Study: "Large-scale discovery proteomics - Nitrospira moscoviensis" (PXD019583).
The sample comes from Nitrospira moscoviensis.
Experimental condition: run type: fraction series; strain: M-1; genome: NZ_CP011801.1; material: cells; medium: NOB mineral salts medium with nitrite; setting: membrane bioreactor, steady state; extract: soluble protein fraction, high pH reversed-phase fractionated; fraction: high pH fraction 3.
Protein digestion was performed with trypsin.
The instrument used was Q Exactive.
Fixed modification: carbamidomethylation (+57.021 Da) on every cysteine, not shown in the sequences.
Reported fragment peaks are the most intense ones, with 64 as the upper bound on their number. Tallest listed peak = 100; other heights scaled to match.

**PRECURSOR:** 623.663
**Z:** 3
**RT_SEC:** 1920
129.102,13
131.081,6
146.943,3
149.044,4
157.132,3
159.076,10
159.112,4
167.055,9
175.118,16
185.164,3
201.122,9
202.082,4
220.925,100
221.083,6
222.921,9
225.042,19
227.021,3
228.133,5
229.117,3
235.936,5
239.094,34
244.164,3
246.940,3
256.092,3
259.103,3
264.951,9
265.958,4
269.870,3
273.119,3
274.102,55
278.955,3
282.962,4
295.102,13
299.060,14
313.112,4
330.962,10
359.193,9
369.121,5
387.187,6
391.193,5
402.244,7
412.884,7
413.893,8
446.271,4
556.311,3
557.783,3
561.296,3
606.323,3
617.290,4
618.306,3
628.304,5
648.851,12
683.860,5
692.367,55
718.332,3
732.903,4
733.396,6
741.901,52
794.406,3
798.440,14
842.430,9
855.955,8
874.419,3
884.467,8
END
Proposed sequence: TGDIVSGQIRPPKESER
Posterior probability: 0.99
Explained intensity: 45% | Bond coverage: 10 of 16 | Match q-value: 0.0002 | Measured neutral mass: 1867.967 Da
Identified fragments: 131.081 is a2, 159.076 is b2, 175.118 is y1, 201.122 is internal DI-CO, 229.117 is internal DI, 256.092 is b3-H2O, 273.119 is internal SGQ, 274.102 is b3, 359.193 is a4, 387.187 is b4, 391.193 is y3, 556.311 is y9²⁺, 648.851 is y11²⁺, 683.860 is y12-NH3²⁺, 692.367 is y12²⁺, 732.903 is y13-H2O²⁺, 741.901 is y13²⁺, 798.440 is y14²⁺, 842.430 is y7, 855.955 is y15²⁺, 884.467 is y16²⁺